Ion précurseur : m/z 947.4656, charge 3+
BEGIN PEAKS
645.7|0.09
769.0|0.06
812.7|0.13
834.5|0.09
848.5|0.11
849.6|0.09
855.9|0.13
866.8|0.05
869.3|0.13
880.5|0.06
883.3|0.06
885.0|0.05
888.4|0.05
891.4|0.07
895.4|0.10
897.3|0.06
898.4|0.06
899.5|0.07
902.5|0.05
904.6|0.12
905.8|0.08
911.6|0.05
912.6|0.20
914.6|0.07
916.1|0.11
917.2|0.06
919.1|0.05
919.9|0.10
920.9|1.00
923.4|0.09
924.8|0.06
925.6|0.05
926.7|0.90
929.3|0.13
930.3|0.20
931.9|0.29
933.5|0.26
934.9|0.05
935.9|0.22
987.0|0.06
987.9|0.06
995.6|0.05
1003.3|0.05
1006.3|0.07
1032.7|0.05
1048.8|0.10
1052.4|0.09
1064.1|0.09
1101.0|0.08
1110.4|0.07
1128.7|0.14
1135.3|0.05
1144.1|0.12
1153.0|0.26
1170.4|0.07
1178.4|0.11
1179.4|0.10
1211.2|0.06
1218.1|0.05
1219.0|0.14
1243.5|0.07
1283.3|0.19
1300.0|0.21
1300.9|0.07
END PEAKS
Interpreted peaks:
848.5: y7
1032.7: y9
995.6: y17^2
1052.4: y18^2
1153.0: y20^2
812.7: y21^3
Possible sequences:
  EFEMSNLQSKIEDEQALGM[Oxidation]QLQKK: 0.85
  other: 0.15
Molecular formula: C120H198N32O43S2
Share of listed intensity explained: 9%
Bond coverage: 6 of 23
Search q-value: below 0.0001

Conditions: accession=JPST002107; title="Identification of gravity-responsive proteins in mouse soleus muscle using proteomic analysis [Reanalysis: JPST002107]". Species of origin: Mus musculus. The sample: strain: C57BL/6J; material: soleus muscle; treatment: hindlimb unloading. The proteins were cleaved with trypsin. The mass spectrometer used for acquisition was LTQ Orbitrap Elite. Fragment tolerance: 0.5 m/z.